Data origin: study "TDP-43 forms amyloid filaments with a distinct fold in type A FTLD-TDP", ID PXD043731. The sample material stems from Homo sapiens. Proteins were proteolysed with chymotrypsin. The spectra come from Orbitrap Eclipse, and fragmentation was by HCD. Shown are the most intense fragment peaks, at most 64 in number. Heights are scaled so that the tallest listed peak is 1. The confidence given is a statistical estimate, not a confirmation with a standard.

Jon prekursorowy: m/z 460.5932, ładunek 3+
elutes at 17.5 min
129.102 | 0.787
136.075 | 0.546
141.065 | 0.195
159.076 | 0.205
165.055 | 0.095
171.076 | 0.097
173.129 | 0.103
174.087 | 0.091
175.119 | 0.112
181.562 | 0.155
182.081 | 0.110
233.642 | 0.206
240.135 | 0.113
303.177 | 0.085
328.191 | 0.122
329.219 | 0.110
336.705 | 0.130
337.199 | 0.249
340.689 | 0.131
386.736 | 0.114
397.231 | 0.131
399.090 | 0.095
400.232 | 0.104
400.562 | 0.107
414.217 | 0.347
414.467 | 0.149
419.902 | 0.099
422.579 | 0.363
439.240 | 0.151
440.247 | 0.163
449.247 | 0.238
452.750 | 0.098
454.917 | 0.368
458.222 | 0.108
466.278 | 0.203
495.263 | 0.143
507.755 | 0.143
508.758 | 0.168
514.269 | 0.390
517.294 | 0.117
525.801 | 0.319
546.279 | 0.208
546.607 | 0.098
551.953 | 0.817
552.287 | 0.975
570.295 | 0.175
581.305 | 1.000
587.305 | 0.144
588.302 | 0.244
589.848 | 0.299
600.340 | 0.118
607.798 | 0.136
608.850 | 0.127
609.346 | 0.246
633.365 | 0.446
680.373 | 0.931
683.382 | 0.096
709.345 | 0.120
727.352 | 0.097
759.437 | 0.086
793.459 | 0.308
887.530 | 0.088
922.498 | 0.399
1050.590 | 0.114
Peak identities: 182.081 y1, 466.278 y3, 233.642 y3^2, 581.305 y4, 680.373 y5, 340.689 y5^2, 793.459 y6, 397.231 y6^2, 922.498 y7, 1050.590 y8, 525.801 y8^2, 589.848 y9^2, 633.365 y10^2, 422.579 y10^3, 400.232 b7^2, 449.247 y3-NH3, 452.750 y7-H2O^2, 517.294 y8-NH3^2, 570.295 b5-NH3, 174.087 a2, 454.917 parent-NH3^3, 136.075 Y immonium
Best candidate: NSKKEIVDRKY [firm]
Molecular formula: C60H102N18O19
Calculated monoisotopic mass: 1378.7569 Da
Share of listed intensity explained: 45%
Protein: Myelin-associated oligodendrocyte basic protein (MOBP, Q13875)
Residues: 34-44
Organism: Homo sapiens